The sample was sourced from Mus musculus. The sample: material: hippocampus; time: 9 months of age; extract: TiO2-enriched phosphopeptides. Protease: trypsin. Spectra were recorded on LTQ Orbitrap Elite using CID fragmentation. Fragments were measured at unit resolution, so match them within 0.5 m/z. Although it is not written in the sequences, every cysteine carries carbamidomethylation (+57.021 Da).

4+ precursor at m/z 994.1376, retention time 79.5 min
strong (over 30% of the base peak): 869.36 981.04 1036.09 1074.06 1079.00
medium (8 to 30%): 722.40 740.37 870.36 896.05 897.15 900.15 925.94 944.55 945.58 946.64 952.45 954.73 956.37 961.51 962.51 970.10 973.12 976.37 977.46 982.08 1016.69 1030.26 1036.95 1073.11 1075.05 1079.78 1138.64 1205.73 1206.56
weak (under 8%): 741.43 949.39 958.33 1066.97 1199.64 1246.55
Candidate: EETPPSVEPEEEEDTEDAGLDDWEAMAS[Phospho]DEEREK, probability 0.85 / another sequence or form, probability 0.15
Elemental formula: C159H238N39O76PS
Monoisotopic mass: 3972.5416 Da
Mass error: -5.1 ppm
Backbone bonds with an ion: 10 of 33
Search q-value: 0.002
Order not fixed by the main ion series: E1-T3, P4-V7, P9-E13, D14-T15, D21-K34
Fragment ions: 896.05 y14^2 | 952.45 y15^2 | 981.04 y16^2 | 1016.69 y17^2 | 1074.06 y18^2 | 1138.64 y19^2 | 1246.55 y21^2 | 1079.00 y27^3 | 1205.73 y31^3 | 740.37 b7 | 869.36 b8 | 1036.09 b19^2 | 945.58 y8-98 | 722.40 b7-18 | 949.39 b9-17 | 970.10 p-98^4 | 741.43 b7 13C | 870.36 b8 13C